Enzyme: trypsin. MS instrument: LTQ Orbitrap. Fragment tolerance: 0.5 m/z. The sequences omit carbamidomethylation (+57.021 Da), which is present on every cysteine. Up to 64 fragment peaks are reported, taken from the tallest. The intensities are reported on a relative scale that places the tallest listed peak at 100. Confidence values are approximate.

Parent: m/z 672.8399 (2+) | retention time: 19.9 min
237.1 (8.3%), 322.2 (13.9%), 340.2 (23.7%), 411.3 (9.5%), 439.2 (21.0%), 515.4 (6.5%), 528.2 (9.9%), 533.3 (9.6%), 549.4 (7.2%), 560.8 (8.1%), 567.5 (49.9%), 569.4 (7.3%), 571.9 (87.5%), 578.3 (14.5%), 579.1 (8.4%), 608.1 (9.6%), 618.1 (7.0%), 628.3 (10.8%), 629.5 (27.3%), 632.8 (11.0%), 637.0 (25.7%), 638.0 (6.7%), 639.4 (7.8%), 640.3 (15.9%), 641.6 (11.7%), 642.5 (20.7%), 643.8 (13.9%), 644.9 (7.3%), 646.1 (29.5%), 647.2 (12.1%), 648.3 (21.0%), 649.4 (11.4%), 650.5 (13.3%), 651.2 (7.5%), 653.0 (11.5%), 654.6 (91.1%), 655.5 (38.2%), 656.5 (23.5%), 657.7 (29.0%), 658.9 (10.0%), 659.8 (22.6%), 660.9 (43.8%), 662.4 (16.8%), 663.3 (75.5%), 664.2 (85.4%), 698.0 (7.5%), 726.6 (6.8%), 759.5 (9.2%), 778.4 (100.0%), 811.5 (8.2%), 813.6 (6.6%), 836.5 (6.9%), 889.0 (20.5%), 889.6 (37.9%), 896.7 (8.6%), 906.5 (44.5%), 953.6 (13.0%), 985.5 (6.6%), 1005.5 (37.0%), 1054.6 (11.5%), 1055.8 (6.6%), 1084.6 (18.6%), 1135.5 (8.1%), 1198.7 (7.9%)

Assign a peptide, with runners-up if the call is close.
MAHVQPASYVNK
Posterior probability: 0.99
Other contenders: none in contention

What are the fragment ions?
- y7, 778.4
- y10^2, 571.9
- parent-18^2, 664.2
- b5, 567.5
- y8, 906.5
- y9, 1005.5
- b3, 340.2
- b4, 439.2
- b10, 1084.6
- b3-18, 322.2
- a4, 411.3
- b11, 1198.7
- b5-18, 549.4
- b9, 985.5

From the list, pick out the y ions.
y7, y8, y9 and y10.

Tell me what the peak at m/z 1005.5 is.
mz=1005.5; ion=y9; description=the last 9 residues (VQPASYVNK), charge 1+

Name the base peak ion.
That's y7 at m/z 778.4, in other words the last 7 residues (PASYVNK), charge 1+.

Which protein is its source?
Calcium/calmodulin-dependent protein kinase I (CMK1, P27466), residues 23 to 34.